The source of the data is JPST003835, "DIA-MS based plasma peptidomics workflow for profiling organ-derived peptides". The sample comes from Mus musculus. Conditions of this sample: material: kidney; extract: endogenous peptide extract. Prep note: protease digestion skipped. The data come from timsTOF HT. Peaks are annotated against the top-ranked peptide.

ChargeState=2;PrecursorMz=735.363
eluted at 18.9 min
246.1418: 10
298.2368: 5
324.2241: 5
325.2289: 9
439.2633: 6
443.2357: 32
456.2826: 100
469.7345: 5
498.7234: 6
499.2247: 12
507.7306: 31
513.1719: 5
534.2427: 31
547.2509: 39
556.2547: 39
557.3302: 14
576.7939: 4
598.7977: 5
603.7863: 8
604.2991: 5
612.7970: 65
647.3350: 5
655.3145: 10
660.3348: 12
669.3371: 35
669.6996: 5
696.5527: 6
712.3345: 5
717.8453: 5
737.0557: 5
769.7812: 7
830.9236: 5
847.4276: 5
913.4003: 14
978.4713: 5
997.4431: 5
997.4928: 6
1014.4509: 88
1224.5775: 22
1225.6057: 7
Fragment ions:
246.1418 y2
456.2826 y4
557.3302 y5
443.2357 b4
655.3145 b6
913.4003 b8
1014.4509 b9
507.7306 b9^2
556.2547 b10^2
1224.5775 b11
612.7970 b11^2
669.3371 b12^2
498.7234 b9-H2O^2
547.2509 b10-H2O^2
603.7863 b11-H2O^2
660.3348 b12-H2O^2
Best hit: RTGQPDEETPLLN
Reliability: firm
Matched intensity: 76%; Backbone bonds with an ion: 7 of 12; Protein: H(+)/Cl(-) exchange transporter 7 (Clcn7, O70496); Location: 26-38; Precursor neutral mass: 1468.711 Da; Residues whose order the peaks leave open: R1-Q4, P5-D6